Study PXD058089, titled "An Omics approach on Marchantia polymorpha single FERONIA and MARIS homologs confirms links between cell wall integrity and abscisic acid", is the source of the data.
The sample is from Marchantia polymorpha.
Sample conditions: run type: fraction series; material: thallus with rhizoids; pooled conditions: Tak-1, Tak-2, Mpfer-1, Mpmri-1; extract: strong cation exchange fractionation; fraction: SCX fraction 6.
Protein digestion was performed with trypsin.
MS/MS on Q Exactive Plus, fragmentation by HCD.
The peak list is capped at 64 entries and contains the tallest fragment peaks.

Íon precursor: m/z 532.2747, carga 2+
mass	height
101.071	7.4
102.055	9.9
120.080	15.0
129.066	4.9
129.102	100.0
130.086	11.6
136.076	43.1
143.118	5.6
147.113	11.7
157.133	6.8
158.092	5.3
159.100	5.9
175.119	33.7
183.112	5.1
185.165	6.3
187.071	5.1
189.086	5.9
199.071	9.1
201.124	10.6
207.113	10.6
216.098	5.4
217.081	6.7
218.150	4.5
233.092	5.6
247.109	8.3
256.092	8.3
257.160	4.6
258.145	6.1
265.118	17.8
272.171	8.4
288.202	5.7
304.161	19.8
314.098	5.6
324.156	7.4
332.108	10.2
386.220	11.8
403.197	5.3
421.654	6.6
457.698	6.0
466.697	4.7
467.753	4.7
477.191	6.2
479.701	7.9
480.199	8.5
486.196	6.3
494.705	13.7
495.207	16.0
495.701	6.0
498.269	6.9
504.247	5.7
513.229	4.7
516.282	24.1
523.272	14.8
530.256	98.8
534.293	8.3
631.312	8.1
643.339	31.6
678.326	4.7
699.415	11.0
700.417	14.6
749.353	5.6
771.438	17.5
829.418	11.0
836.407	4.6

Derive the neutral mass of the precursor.
Mass (neutral) 1062.535 Da, computed as (m/z − 1.00728) × 2.

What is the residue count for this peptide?
It contains 8 residues.

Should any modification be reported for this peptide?
No modification to report.

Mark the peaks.
y1 +R 175.119
y2 +E 304.161
y4 +PE 530.256
y5 +L 643.339
y6 +K 771.438
y6(2+) 386.220
y7(2+) +Y 467.753
b4 534.293
y1-NH3 158.092
y4-NH3 513.229
b3-H2O 403.197
b4-H2O 516.282
a1 102.055
a2 265.118
parent-H2O(2+) 523.272
Imm-Y 136.076

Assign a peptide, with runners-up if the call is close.
EYKLPEER 99%

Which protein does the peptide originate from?
Probable alanine--tRNA ligase, chloroplastic (AXG93_1864s1150, A0A176WPA5), residues 196 to 203; the same sequence is also encoded elsewhere (other genes: 1).

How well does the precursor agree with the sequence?
m/z (calc) = 532.2746; error = +0.3 ppm.